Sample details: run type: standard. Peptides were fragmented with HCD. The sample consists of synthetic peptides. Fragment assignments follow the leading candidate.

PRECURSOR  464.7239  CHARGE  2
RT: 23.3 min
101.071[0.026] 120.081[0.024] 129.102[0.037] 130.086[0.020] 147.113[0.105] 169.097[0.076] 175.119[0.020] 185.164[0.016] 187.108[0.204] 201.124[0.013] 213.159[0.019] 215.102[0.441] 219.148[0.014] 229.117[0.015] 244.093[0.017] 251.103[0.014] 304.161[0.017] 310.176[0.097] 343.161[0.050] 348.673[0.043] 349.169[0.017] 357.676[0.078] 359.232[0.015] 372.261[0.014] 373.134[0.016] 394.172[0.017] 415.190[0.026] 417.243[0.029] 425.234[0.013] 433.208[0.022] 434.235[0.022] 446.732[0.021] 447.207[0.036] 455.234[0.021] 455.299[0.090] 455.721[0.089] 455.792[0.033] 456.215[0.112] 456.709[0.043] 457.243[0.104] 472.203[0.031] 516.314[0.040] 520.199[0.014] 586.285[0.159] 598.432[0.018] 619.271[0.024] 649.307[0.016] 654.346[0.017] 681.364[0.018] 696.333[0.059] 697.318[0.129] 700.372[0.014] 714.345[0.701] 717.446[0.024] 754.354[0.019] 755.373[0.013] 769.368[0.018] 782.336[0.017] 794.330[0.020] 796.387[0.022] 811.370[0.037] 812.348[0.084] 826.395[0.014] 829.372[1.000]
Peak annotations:
Imm-Q	101.071
Imm-F	120.081
y1-H2O	129.102
y1-NH3	130.086
y1	147.113
a2	187.108
b2	215.102
int. DQ	244.093
y2	310.176
b3	343.161
y5-H2O(2+)	348.673
y5(2+)	357.676
int. DQE	373.134
y6(2+)	415.190
precursor-H2O(2+)	455.721
precursor-NH3(2+)	456.215
y3	457.243
b4	472.203
int. DQEF	520.199
y4	586.285
b5	619.271
y5-H2O	696.333
y5-NH3	697.318
y5	714.345
b6	782.336
y6-NH3	812.348
y6	829.372
Proposed peptide: VDQEFYK (near certain, 99%)
Modified residues: none
Chemical formula: C43H61N9O14
Monoisotopic mass: 927.4338 Da
Precursor mass error: -0.6 ppm
Explained intensity: 81%
Neutral mass: 927.433 Da
Residues whose order the peaks leave open: none